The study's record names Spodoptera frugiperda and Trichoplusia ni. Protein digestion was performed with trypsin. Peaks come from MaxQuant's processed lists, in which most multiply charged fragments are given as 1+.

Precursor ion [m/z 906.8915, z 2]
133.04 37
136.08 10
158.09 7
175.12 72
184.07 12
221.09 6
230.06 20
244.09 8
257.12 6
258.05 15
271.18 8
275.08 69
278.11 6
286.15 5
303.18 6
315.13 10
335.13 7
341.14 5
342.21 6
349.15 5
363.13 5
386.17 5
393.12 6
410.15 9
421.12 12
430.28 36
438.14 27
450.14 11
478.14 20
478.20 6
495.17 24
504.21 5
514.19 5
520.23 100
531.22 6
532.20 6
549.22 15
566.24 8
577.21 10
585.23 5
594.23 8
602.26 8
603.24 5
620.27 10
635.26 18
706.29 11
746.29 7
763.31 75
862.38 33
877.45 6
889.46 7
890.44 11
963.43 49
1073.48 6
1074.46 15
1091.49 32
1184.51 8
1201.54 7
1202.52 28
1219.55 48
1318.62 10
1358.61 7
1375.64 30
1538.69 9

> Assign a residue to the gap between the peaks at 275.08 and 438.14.
The difference is 163.06, which corresponds to tyrosine (Y), residue mass 163.06.

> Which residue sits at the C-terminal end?
Arginine, written R.

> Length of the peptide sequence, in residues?
The peptide has 16 residues.

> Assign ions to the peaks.
520.23 [y4]; 763.31 [y7]; 175.12 [y1]; 275.08 [b2]; 963.43 [y9]; 1219.55 [y11]; 133.04 [a1]; 862.38 [y8]; 1091.49 [y10]; 1375.64 [y13]; 1202.52 [y11-17]; 438.14 [b3]; 495.17 [b4]; 478.14 [b4-17]; 635.26 [y5]; 1074.46 [y10-17]; 258.05 [b2-17]; 421.12 [b3-17]; 706.29 [y6]; 136.08 [imm. Y]; 1318.62 [y12]; 577.21 [b5-17]; 1538.69 [y14]; 410.15 [a3]; 244.09 [int(GAD)]; 594.23 [b5]; 566.24 [a5]; 158.09 [y1-17]; 746.29 [y7-17]; 1358.61 [y13-17]; 1201.54 [y11-18]; 335.13 [int(NYG)]; 278.11 [int(NY)]; 257.12 [int(QQ)]; 1073.48 [y10-18]; 221.09 [int(YG)]; 303.18 [y2]; 286.15 [y2-17]

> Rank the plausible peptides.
{"C(cam)NYGVQQTVGADGC(cam)QR": "confident"}

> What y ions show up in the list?
y1, y2, y4, y5, y6, y7, y8, y9, y10, y11, y12, y13 and y14.